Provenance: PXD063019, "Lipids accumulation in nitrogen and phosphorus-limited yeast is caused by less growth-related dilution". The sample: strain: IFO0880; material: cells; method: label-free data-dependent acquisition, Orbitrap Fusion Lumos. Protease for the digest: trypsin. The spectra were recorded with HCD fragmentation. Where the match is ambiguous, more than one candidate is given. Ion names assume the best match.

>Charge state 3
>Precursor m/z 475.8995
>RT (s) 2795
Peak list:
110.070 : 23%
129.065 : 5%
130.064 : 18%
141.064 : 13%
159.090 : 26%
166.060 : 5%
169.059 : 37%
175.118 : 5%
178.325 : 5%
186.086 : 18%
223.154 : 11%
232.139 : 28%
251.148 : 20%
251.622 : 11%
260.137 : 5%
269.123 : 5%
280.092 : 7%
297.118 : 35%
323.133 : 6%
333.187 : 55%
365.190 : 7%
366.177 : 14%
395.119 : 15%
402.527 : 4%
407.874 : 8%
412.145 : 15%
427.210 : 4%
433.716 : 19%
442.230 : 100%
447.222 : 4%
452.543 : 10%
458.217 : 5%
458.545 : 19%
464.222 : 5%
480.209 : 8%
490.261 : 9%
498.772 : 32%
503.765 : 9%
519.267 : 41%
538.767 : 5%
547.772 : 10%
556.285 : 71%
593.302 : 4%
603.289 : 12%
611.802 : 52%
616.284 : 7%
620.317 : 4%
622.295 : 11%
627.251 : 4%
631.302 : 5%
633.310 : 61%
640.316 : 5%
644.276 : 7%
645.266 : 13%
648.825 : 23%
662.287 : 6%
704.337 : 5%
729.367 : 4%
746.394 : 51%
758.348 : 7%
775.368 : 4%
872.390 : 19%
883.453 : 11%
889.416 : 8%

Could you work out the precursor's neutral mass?
From (m/z − 1.00728) × 3 we get 1424.677 Da.

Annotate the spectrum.
- y(1), 175.118
- y(2), 232.139
- y(3), 333.187
- y(4), 519.267
- y(4)²⁺, 260.137
- y(5), 633.310
- y(6), 746.394
- y(7), 883.453
- y(7)²⁺, 442.230
- y(8)²⁺, 498.772
- y(9)²⁺, 556.285
- y(10)²⁺, 620.317
- y(11)²⁺, 648.825
- y(4)-NH3²⁺, 251.622
- y(5)-NH3, 616.284
- y(6)-NH3, 729.367
- y(6)-NH3²⁺, 365.190
- y(7)-NH3²⁺, 433.716
- y(8)-NH3²⁺, 490.261
- y(9)-NH3²⁺, 547.772
- y(10)-NH3²⁺, 611.802
- y(11)-NH3²⁺, 640.316
- b(2)-H2O, 169.059
- b(3)-H2O, 297.118
- b(4)-H2O, 412.145
- b(6)-H2O, 662.287
- b(7)-H2O, 775.368
- b(8)-H2O, 889.416
- int GQ, 186.086
- int IH-CO, 223.154
- int IH, 251.148
- int DIH, 366.177
- immonium H, 110.070
- immonium W, 159.090

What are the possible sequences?
EGQDIHINWTGR (secure, 99%)

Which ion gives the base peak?
Identity of m/z 442.230: y(7)²⁺ - the last 7 residues (HINWTGR), charge 2+.

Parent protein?
6-phosphogluconate dehydrogenase, decarboxylating (AAT19DRAFT_15167, A0A2T0A6H7, Rhodotorula toruloides), residues 469 to 480; it is shared, with other genes numbering 1.

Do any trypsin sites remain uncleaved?
The peptide contains none.

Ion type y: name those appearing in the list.
y1, y2, y3, y4, y5, y6, y7, y8, y9, y10 and y11.